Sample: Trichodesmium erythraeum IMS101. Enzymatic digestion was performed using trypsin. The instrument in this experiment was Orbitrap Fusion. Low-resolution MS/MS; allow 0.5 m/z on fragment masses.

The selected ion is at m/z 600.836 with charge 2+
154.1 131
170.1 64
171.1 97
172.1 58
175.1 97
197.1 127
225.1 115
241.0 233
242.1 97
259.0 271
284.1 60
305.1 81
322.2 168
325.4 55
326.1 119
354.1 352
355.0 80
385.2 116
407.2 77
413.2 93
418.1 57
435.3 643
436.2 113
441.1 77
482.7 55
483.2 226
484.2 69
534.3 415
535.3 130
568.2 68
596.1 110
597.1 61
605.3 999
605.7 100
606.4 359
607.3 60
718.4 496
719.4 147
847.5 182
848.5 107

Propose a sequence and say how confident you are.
{"[Gln->pyro-Glu]-QLEEIAVIFR": "99%"}

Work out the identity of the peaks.
y5 605.3; y3 435.3; y6 718.4; y4 534.3; b3 354.1; b4 483.2; y7 847.5; y2 322.2; y6 isotope 719.4; y4 isotope 535.3; a2 197.1; a3 326.1; b2 225.1; y3 isotope 436.2; b5 596.1; y7 isotope 848.5; y1 175.1; y2-NH3 305.1; b3 isotope 355.0; b4 isotope 484.2; a5 568.2; y3-NH3 418.1